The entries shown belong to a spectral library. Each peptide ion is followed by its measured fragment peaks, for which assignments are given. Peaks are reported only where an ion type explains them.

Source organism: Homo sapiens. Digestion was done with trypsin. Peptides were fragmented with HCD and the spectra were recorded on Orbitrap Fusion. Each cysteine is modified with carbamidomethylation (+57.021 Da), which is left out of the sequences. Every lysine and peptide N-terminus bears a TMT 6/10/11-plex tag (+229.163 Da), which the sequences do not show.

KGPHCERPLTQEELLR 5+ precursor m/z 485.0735
133.042 12 imm(C(cam))
158.092 15 y1-17
175.118 82 y1
230.169 20 whole tag
271.176 23 y2-17
288.202 56 y2
322.727 100 b2^2
371.254 28 b3^2
401.286 74 y3
439.783 33 b4^2
441.916 22 b7^3
474.268 8 b8^3
511.961 31 b9^3
530.328 65 y4
545.645 42 b10^3
584.316 9 b6^2
588.331 33 b11^3
631.344 19 b12^3
641.361 17 y5-18
653.857 18 b7-17^2
659.368 46 y5
763.886 8 y12-17^2
770.402 21 y6-17
772.401 12 y12^2
Posterior probability: 0.99

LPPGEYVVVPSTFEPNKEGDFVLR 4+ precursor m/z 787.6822
120.080 7 imm(F)
136.075 100 imm(Y)
157.096 5 int. PS-28
167.081 6 int. PS-18
171.149 5 int. VV-28
175.119 14 y1
185.091 7 int. PS
199.143 4 int. VV
230.169 12 whole tag
268.129 11 int. PST-18
286.140 6 int. PST
315.258 4 a1
343.253 16 b1
381.176 8 int. PPGE
440.305 4 b2
534.338 23 y4
544.237 11 int. PPGEY
562.249 4 int. PSTFE
594.376 6 b4
643.305 8 int. PPGEYV
695.430 3 a5
702.394 36 y10^2
706.388 7 y6
723.422 84 b5
766.913 6 y11^2
835.431 3 y7
840.449 6 y12^2
858.491 7 a6
870.454 5 int. PNKEGD
886.485 71 b6
890.975 8 y13^2
934.490 13 y14^2
957.558 4 a7
974.005 4 y15-18^2
974.509 7 y15-17^2
983.015 60 y15^2
985.551 25 b7
1032.554 4 y16^2
1033.050 7 y16^2 M+1
1084.620 11 b8
1403.781 16 y10
Posterior probability: 0.99

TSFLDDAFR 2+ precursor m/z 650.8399
120.080 32 imm(F)
158.092 10 y1-17
175.118 30 y1
230.170 100 whole tag
305.161 7 y2-17
331.216 7 b1
393.224 21 y3
418.250 5 b2
508.249 19 y4
537.321 6 a3
565.320 11 b3
623.276 5 y5
678.403 5 b4
793.419 4 b5
908.454 10 b6
Posterior probability: 0.99

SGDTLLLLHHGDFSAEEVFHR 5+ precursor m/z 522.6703
120.080 54 imm(F)
156.593 7 y2^2
173.092 6 int. AE-28
175.118 38 y1
199.180 31 int. LL-28
201.086 9 int. AE
227.176 12 int. LL
230.126 10 y3^2
230.169 22 whole tag
251.149 9 int. LH
259.094 6 int. EE
275.125 11 int. HH
295.152 11 y2-17
310.112 8 int. HGD
312.177 22 y2
364.233 7 int. LLH
374.222 13 b2
399.700 7 y6-18^2
447.174 6 int. HHGD
459.245 52 y3
489.249 100 b3
558.314 37 y4
562.305 15 a4
572.286 23 b4-18
590.296 92 b4
669.349 7 y5-18
675.388 15 a5
687.357 36 y5
703.379 39 b5
715.824 13 y12^2
798.385 8 y6-18
816.397 28 y6
887.431 17 y7
974.469 13 y8
1293.587 9 y11
Posterior probability: 0.99

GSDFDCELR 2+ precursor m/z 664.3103
120.081 16 imm(F)
133.043 26 imm(C(cam))
158.092 28 y1-17
175.119 99 y1
230.170 58 whole tag
259.196 4 a1
262.084 5 int. CE-28
263.102 4 int. DF
271.176 19 y2-17
276.062 5 int. DC
287.191 13 b1
288.202 82 y2
290.080 16 int. CE
346.227 6 a2
374.224 7 b2
403.162 5 int. CEL
405.107 7 int. DCE
489.250 78 b3
560.247 7 y4-17
577.275 87 y4
608.324 5 a4
636.317 27 b4
675.271 4 y5-17
692.300 5 y5
751.344 100 b5
839.371 53 y6
883.382 16 a6
911.376 27 b6
954.397 5 y7
1012.423 30 a7
1040.417 40 b7
Posterior probability: 0.99

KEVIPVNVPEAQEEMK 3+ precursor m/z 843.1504
169.133 12 int. PV-28
197.128 12 int. PV
199.107 14 int. PE-28
227.102 25 int. PE
230.169 31 whole tag
298.138 14 int. PEA
311.171 36 int. PVN
358.738 42 b2^2
376.274 34 y1
408.272 58 b3^2
410.238 6 int. PVNV
426.195 6 int. PEAQ
464.814 96 b4^2
507.315 27 y2
513.340 34 b5^2
555.237 4 int. PEAQE
562.874 45 b6^2
587.426 8 b1
595.797 8 y8^2
618.343 4 y3-18
619.895 100 b7^2
636.357 30 y3
669.430 16 b8^2
684.282 5 int. PEAQEE
716.469 21 b2
747.387 4 y4-18
765.399 27 y4
787.542 11 a3
815.536 46 b3
875.446 4 y5-18
876.433 7 y5-17
893.458 16 y5
900.624 11 a4
928.621 67 b4
964.497 25 y6
1075.518 5 y7-18
1093.536 12 y7
1096.746 4 a6
1124.741 7 b6
1172.579 5 y8-18
1173.564 6 y8-17
1190.588 76 y8
1238.787 27 b7
1289.649 4 y9
1309.854 4 a8
1337.863 7 b8
1403.700 4 y10
Posterior probability: 0.99